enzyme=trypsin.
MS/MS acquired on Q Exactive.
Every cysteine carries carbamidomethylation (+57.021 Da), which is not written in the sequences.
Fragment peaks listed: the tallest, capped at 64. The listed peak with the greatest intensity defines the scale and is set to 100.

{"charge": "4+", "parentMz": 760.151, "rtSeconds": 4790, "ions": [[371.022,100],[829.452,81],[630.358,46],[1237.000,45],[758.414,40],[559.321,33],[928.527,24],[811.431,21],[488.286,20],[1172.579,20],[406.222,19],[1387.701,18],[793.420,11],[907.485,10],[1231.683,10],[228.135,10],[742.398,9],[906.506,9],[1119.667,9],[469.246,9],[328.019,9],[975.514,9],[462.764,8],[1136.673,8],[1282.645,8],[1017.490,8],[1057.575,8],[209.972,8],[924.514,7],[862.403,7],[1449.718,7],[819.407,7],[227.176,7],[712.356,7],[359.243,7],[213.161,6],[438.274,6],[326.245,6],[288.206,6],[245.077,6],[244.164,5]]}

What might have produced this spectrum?
INTGTPQVLLVLTDGQSQDEVAQAAEALR (confidence 0.99)

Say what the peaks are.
{"int(VL)": 213.161, "int(LL)": 227.176, "b2": 228.135, "int(DE)": 245.077, "y2": 288.206, "int(VLL)": 326.245, "y3": 359.243, "y8-H2O^2+": 406.222, "int(PQVL)": 438.274, "b5-H2O": 469.246, "y4": 488.286, "y5": 559.321, "y6": 630.358, "b7": 712.356, "y7": 758.414, "b8-H2O": 793.420, "b8": 811.431, "y8": 829.452, "b9-H2O": 906.506, "b9-NH3": 907.485, "b9": 924.514, "y9": 928.527, "y10": 1057.575, "b11": 1136.673, "y11": 1172.579, "y12-H2O": 1282.645, "y13": 1387.701}

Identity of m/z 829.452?
m/z: 829.452 | Ion: y8 | Description: the last 8 residues (AQAAEALR), charge 1+

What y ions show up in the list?
y2, y3, y4, y5, y6, y7, y8, y9, y10, y11 and y13.

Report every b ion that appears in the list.
b2, b7, b8, b9 and b11.